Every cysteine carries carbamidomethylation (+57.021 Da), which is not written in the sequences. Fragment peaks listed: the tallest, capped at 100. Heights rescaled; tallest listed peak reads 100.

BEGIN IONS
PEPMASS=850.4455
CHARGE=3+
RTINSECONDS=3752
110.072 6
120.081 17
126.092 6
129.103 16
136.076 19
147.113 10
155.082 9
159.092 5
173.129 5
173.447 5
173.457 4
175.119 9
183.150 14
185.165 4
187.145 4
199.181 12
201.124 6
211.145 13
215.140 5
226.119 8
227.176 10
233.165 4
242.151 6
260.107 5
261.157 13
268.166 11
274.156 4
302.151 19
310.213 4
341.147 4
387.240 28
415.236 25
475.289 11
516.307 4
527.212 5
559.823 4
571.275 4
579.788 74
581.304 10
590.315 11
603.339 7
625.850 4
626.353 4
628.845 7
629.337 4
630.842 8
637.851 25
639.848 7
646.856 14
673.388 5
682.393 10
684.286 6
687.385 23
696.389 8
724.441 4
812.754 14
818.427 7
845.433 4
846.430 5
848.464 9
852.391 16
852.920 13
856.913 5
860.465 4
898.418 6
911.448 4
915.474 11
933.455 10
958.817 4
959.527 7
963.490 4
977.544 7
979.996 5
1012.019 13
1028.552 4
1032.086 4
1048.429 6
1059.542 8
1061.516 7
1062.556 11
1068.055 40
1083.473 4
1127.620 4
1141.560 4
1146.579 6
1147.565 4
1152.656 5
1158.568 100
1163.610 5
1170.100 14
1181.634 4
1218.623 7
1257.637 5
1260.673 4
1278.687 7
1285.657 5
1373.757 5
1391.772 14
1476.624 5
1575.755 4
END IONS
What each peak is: y1 +K at 147.113, y2 +N at 261.157, y4 +TI at 475.289, y5 +D at 590.315, y7 +EV at 818.427, y8 +D at 933.455, y9 +Q at 1061.516, y10 +P at 1158.568, y10^2+ at 579.788, y11 +V at 1257.637, y15 at 1575.755, y16^2+ +H at 856.913, y20^2+ at 1068.055, y22^2+ +GF at 1170.100, y23^2+ +P at 1218.623, y23^3+ at 812.754, b2 +LP at 211.145, b3 +G at 268.166, b4 +F at 415.236, b7 +PIV at 724.441, b10^2+ +LHG at 516.307, b11^2+ +S at 559.823, b12^2+ +S at 603.339, b13^2+ +S at 646.856, b14 +V at 1391.772, b14^2+ at 696.389, y1-H2O at 129.103, y10-NH3^2+ at 571.275, y20-NH3^2+ at 1059.542, b13-H2O^2+ at 637.851, b14-H2O at 1373.757, b14-H2O^2+ at 687.385, a2 at 183.150, a4 at 387.240, internal PG at 155.082, internal TI-CO at 187.145, internal TI at 215.140, internal PQ at 226.119, internal PGF at 302.151, internal PIV at 310.213, internal PQD at 341.147, internal PQDEVD at 684.286, imm. H at 110.072, imm. F at 120.081
Best match: LPGFPIVLHGSSSVPQDEVDTINK (high)
Formula: C114H181N29O37; Calculated monoisotopic mass: 2548.3173 Da; Error: -1.0 ppm; Matched intensity: 64%; Cleavages seen: 19 of 23; Neutral mass: 2548.315 Da; Stretches of unproven order: P5-V7, E18-V19, T21-I22

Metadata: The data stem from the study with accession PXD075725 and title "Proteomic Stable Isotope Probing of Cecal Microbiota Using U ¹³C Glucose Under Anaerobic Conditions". Recorded for this sample: organism: mouse cecal microbiota; treatment: 100% U-13C glucose labelling; medium: deoxygenated M9 medium with 0.3 g/L sodium thioglycolate; setting: anaerobic incubation. Protease: trypsin. Acquisition details: instrument Orbitrap Fusion Lumos, fragmentation HCD.